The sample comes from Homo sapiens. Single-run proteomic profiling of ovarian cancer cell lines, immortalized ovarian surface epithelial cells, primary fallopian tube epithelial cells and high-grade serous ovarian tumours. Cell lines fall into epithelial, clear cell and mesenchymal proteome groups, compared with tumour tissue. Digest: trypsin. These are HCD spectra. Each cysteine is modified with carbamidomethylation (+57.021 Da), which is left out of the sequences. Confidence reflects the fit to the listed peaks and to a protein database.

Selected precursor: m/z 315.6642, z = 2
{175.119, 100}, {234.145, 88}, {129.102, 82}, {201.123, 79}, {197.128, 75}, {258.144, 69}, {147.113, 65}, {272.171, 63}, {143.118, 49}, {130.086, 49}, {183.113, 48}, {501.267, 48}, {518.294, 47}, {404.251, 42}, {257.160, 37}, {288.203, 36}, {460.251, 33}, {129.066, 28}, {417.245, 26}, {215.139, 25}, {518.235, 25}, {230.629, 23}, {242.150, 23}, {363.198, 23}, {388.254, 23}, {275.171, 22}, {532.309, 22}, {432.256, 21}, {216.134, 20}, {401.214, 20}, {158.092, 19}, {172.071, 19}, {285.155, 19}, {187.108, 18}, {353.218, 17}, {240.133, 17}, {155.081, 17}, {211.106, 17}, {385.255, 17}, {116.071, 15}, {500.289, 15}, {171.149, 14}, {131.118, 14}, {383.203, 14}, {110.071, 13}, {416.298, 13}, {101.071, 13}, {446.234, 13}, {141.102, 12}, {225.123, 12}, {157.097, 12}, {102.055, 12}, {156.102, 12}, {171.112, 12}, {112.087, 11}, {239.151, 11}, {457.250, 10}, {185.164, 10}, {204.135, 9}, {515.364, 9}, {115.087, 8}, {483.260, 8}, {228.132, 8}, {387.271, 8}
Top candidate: [Acetyl]-AGGAGAGK
Match probability: 98%
Chemical formula: C25H43N9O10; Monoisotopic mass: 629.3133 Da; Precursor mass error: +0.9 ppm; Share of listed intensity explained: 23%; Protein match: Potassium voltage-gated channel subfamily KQT member 2 (KCNQ2, O43526); Residues: 59-66; Precursor neutral mass: 629.314 Da; Stretches of unproven order: A1-G2, G3-G5
Explained peaks:
{175.119, 100} <unknown>, {234.145, 88} <unknown>, {129.102, 82} <y(1)-H2O>, {201.123, 79} <unknown>, {197.128, 75} <unknown>, {258.144, 69} <y(3)-NH3>, {147.113, 65} <y(1)>, {272.171, 63} <unknown>, {143.118, 49} <unknown>, {130.086, 49} <y(1)-NH3>, {183.113, 48} <unknown>, {501.267, 48} <unknown>, {518.294, 47} <unknown>, {404.251, 42} <unknown>, {257.160, 37} <y(3)-H2O>, {288.203, 36} <unknown>, {460.251, 33} <y(6)>, {129.066, 28} <unknown>, {417.245, 26} <unknown>, {215.139, 25} <unknown>, {518.235, 25} <unknown>, {230.629, 23} <y(6)^2>, {242.150, 23} <unknown>, {363.198, 23} <unknown>, {388.254, 23} <unknown>, {275.171, 22} <y(3)>, {532.309, 22} <unknown>, {432.256, 21} <unknown>, {216.134, 20} <unknown>, {401.214, 20} <unknown>, {158.092, 19} <unknown>, {172.071, 19} <unknown>, {285.155, 19} <unknown>, {187.108, 18} <y(2)-NH3>, {353.218, 17} <unknown>, {240.133, 17} <unknown>, {155.081, 17} <unknown>, {211.106, 17} <unknown>, {385.255, 17} <unknown>, {116.071, 15} <unknown>, {500.289, 15} <unknown>, {171.149, 14} <unknown>, {131.118, 14} <unknown>, {383.203, 14} <unknown>, {110.071, 13} <unknown>, {416.298, 13} <unknown>, {101.071, 13} <unknown>, {446.234, 13} <unknown>, {141.102, 12} <unknown>, {225.123, 12} <unknown>, {157.097, 12} <unknown>, {102.055, 12} <unknown>, {156.102, 12} <unknown>, {171.112, 12} <unknown>, {112.087, 11} <unknown>, {239.151, 11} <unknown>, {457.250, 10} <unknown>, {185.164, 10} <unknown>, {204.135, 9} <y(2)>, {515.364, 9} <unknown>, {115.087, 8} <unknown>, {483.260, 8} <unknown>, {228.132, 8} <unknown>, {387.271, 8} <unknown>